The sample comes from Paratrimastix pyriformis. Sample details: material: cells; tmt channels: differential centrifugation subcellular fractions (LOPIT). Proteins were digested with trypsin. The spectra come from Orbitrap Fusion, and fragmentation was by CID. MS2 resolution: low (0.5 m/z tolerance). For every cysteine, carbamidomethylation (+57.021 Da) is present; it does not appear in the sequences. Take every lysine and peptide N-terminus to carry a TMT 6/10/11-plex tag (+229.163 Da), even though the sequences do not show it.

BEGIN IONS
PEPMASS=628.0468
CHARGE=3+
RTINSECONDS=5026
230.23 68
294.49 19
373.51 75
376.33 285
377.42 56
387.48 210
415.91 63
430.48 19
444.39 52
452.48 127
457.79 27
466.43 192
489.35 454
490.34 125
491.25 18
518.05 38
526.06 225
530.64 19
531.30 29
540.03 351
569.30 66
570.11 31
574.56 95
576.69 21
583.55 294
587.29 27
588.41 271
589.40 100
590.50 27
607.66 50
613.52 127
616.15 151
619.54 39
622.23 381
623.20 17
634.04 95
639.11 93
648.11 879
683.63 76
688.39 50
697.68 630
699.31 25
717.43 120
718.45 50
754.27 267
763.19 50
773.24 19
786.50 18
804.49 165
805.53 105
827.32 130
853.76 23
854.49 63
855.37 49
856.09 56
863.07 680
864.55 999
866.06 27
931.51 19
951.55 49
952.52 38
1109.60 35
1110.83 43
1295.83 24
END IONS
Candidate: KGEGTFSEVLK
How sure: very high
Formula: C77[13C]12H147N16[15N]3O24 | Precursor mass error: +0.3 ppm | Intensity explained: 59% | Protein match: MAPK/MAK/MRK overlapping kinase (PAPYR_1548, A0ABQ8UVT8) | Protein's organism: Paratrimastix pyriformis | Precursor neutral mass: 1881.119 Da | Order not shown by the fragments: G2-E3
What each peak is:
y1 376.33
y1 isotope 377.42
b3^2+ 387.48
b4^2+ 415.91
b5^2+ 466.43
y2 489.35
y2 isotope 490.34
b6^2+ 540.03
b7-H2O^2+ 574.56
b7^2+ 583.55
b1 587.29
y3 588.41
y3 isotope 589.40
precursor-H2O^3+ 622.23
b8^2+ or y10^2+ 648.11
b9-H2O^2+ 688.39
b9^2+ 697.68
y4 717.43
y4 isotope 718.45
b10^2+ 754.27
y5 804.49
y5 isotope 805.53
b5 931.51
y6 951.55
y6 isotope 952.52
y8 1109.60
y10 1295.83